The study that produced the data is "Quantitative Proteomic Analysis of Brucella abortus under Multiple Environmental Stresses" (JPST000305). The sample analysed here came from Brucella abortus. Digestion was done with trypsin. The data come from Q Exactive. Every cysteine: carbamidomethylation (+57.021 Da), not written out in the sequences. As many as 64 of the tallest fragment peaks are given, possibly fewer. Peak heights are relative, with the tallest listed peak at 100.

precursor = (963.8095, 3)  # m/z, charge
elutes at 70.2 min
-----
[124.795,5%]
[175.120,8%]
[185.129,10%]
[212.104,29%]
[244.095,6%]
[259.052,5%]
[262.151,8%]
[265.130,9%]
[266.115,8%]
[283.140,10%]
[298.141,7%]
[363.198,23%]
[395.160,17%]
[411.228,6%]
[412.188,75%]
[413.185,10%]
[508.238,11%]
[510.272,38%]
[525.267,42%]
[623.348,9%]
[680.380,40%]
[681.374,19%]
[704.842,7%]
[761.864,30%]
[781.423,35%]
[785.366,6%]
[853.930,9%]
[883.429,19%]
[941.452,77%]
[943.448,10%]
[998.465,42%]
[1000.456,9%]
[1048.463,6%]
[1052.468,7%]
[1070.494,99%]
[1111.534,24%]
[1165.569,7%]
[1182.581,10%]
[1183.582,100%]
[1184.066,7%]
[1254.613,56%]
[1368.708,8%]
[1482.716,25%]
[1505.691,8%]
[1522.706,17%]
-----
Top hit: NPAELPWKEENVDIALECTGIFTSR
Est. probability: 99%
Chemical formula: C127H197N33O42S; Monoisotopic mass: 2888.4015 Da; Intensity explained: 82%; Neutral mass: 2888.407 Da; Residues the ladder does not order: N1-P2, P6-V12
Fragment ions: 175.120 [y(1)], 185.129 [IA internal], 212.104 [b(2)], 244.095 [EN internal], 262.151 [y(2)], 265.130 [b(3)-H2O], 266.115 [b(3)-NH3], 283.140 [b(3)], 298.141 [PAE internal], 363.198 [y(3)], 395.160 [b(4)-NH3], 411.228 [PAEL internal], 412.188 [b(4)], 508.238 [b(5)-NH3], 510.272 [y(4)], 525.267 [b(5)], 623.348 [y(5)], 680.380 [y(6)], 761.864 [b(13)²⁺], 781.423 [y(7)], 853.930 [b(15)²⁺], 941.452 [y(8)], 1052.468 [y(9)-H2O], 1070.494 [y(9)], 1165.569 [y(10)-H2O], 1183.582 [y(10)], 1254.613 [y(11)], 1482.716 [y(13)], 1505.691 [b(13)-NH3], 1522.706 [b(13)]